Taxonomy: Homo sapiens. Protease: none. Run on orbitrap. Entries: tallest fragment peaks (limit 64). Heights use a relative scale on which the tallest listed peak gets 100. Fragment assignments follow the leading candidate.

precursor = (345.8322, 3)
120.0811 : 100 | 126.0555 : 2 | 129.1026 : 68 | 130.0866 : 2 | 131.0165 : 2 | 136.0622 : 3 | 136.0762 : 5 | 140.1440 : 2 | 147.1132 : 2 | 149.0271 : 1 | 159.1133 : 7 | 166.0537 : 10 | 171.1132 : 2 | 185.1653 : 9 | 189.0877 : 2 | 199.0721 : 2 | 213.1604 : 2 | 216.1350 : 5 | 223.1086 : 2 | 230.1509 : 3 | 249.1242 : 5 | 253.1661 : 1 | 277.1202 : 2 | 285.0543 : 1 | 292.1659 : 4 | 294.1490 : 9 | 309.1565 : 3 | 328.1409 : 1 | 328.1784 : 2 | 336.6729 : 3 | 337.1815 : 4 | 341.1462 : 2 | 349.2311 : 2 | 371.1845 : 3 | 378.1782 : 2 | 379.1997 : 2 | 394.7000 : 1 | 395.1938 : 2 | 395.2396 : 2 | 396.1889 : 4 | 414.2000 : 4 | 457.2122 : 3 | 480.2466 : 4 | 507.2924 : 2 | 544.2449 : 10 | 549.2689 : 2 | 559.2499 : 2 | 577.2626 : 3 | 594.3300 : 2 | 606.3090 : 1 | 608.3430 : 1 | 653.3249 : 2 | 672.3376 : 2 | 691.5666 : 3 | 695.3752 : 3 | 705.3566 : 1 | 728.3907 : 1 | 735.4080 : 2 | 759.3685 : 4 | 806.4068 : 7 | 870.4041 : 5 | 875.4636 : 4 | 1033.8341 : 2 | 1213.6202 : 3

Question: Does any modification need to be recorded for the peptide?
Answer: Yes. To report: oxidation on M8.

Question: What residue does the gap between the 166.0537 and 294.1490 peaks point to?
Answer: The distance between the peaks is 128.0953, which fits the residue mass of lysine (K), 128.0950.

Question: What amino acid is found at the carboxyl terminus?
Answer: Methionine, i.e. M.

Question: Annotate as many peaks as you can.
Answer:
| m/z | ion |
|---|---|
| 166.0537 | y1 |
| 294.1490 | y2 |
| 457.2122 | y3 |
| 544.2449 | y4 |
| 672.3376 | y5 |
| 336.6729 | y5(2+) |
| 759.3685 | y6 |
| 277.1202 | b2 |
| 230.1509 | y2-64 |
| 480.2466 | y4-64 |
| 608.3430 | y5-64 |
| 695.3752 | y6-64 |
| 371.1845 | y6-18(2+) |
| 870.4041 | y7-18 |
| 249.1242 | a2 |
| 216.1350 | int SK |
| 292.1659 | int YK |
| 379.1997 | int KSY |
| 507.2924 | int KSYK |
| 120.0811 | imm F |
| 136.0762 | imm Y |

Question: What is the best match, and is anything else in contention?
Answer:
1. FESKSYKM[Oxidation] | 99%

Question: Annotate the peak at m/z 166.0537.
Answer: You are looking at y1 at m/z 166.0537, which corresponds to the last residue (M), charge 1+.

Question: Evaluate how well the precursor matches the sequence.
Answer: Computed m/z 345.8320, giving +0.5 ppm error.